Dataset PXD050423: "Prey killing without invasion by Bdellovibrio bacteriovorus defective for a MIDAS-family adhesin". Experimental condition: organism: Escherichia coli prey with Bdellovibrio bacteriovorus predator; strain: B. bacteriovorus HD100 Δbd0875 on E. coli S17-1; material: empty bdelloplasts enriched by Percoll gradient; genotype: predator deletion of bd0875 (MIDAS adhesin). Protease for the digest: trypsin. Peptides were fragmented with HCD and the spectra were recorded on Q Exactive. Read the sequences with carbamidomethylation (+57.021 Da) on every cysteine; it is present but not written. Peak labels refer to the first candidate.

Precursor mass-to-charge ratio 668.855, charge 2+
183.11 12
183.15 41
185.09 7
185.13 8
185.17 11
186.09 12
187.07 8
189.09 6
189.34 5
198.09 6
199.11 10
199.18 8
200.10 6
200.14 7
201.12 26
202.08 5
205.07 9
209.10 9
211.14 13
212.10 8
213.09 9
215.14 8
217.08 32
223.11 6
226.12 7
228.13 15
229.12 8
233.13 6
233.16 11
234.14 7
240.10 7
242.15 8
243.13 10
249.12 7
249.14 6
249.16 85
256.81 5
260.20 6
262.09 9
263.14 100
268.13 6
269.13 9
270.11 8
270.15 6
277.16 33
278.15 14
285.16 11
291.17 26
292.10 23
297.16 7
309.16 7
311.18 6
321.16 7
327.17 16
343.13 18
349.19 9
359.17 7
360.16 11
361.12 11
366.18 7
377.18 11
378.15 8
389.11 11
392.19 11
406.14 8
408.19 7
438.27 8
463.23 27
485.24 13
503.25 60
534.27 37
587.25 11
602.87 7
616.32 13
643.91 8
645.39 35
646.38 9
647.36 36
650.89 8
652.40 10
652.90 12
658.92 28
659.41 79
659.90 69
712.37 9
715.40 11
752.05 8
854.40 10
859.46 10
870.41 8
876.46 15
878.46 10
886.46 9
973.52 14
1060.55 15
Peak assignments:
a2 249.16
y5 534.27
y6 647.36
b2 277.16
y4 463.23
y10 1060.55
y8 876.46
y9 973.52
y2 278.15
y3 349.19
Peptide call: IYSPTQLANAMK (90%)
Modified residues: none; Calculated mass: 1335.6857 Da; Intensity explained: 20%; Bonds covered: 8 of 11; Neutral mass: 1335.695 Da; Stretches of unproven order: I1-Y2, T5-Q6, M11-K12
Probably mixed in: TDLEYVLPDGSK, 2+, precursor 668.83. Ions: b2 217.08, y3 291.17, y5 503.25, y7 715.40, y8 878.46